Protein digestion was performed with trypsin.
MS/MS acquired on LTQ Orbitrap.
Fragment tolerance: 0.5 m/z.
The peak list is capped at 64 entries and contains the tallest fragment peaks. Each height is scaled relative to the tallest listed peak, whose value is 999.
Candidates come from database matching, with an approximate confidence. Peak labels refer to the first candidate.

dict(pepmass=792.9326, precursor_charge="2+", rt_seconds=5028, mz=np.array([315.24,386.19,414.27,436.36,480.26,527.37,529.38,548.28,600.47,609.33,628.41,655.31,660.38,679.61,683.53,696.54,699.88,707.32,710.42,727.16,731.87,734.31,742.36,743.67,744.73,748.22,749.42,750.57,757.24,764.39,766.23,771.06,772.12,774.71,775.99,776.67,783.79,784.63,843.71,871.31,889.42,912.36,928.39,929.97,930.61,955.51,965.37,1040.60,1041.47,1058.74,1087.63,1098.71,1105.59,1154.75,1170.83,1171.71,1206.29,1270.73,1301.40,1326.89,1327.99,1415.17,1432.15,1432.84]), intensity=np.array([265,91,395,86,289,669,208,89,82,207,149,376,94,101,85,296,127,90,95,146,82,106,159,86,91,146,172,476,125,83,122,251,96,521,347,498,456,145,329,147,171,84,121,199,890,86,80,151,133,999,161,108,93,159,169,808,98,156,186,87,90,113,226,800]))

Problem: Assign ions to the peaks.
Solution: {"b3": 315.24, "a4": 386.19, "b4": 414.27, "b5": 527.37, "y5": 609.33, "b6": 655.31, "y6": 696.54, "y12 2+": 699.88, "b7": 742.36, "precursor-H2O 2+": 783.79, "y7": 843.71, "b8": 889.42, "y8": 930.61, "y9": 1058.74, "b10-H2O": 1087.63, "b10": 1105.59, "y10-NH3": 1154.75, "y10": 1171.71, "y11": 1270.73, "b13": 1432.84}

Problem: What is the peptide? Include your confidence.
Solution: DAQVLQSFSETLLK[+6.0201]
Estimated confidence: 0.99
Runners-up: nothing close

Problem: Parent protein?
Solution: Tubulin-specific chaperone D (Tbcd, Q8BYA0), residues 1018 to 1031.